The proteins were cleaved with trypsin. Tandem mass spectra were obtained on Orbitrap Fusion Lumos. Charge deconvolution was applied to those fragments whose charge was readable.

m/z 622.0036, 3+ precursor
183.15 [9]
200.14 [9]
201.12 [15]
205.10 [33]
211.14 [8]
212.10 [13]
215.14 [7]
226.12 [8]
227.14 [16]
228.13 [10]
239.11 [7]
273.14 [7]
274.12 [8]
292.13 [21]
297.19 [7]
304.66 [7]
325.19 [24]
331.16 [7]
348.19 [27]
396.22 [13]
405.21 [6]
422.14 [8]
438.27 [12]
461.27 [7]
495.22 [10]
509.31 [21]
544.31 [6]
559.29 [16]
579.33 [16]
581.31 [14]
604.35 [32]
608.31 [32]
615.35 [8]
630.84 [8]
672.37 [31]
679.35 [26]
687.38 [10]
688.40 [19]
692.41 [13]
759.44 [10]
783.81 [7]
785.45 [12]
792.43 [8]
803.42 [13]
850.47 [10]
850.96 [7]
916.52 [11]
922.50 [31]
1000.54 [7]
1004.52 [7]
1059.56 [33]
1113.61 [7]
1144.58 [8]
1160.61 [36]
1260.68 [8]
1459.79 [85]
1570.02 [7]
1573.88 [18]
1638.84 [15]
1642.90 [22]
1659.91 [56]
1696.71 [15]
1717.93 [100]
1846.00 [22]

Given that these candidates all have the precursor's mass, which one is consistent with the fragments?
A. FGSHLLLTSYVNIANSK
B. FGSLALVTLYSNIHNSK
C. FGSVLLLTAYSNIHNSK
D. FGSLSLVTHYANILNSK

Best fit: D
Per candidate, the matched b and y ions number 4 for A, 7 for B, 4 for C and 12 for D.

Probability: 99%
Peak assignments: 348.19 = y3 | 461.27 = y4 | 688.40 = y6 | 759.44 = y7 | 922.50 = y8 | 1059.56 = y9 | 1160.61 = y10 | 1459.79 = y13 | 1659.91 = y15 | 205.10 = b2 | 292.13 = b3 | 405.21 = b4 | 331.16 = y3-NH3 | 274.12 = b3-H2O